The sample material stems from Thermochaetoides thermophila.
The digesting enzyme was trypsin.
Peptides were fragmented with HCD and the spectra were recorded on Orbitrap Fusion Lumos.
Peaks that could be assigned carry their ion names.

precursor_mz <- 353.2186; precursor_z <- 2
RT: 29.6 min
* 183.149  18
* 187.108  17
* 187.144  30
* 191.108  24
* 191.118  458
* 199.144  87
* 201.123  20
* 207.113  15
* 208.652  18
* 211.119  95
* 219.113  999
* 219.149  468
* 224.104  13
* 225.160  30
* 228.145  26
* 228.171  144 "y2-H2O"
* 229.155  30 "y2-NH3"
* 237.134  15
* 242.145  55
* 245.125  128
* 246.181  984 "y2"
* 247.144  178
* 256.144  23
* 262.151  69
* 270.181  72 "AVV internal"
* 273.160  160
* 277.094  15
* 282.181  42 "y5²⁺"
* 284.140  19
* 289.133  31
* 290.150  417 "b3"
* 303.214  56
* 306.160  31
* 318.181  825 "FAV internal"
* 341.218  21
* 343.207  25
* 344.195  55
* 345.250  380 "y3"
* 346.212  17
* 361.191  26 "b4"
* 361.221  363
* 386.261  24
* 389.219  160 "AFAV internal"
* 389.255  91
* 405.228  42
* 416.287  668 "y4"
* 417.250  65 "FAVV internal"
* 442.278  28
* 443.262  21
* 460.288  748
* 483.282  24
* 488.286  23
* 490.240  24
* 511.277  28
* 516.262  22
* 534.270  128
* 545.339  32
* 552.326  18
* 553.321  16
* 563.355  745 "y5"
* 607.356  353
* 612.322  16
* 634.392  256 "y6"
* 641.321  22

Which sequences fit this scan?
AAFAVVK (95%)

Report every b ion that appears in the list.
b3 and b4.

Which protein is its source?
alpha-glucosidase (CTHT_0064960, G0SG42, Chaetomium thermophilum), residues 956 to 962.

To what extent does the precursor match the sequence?
By calculation the m/z is 353.2183, which means an error of +0.8 ppm.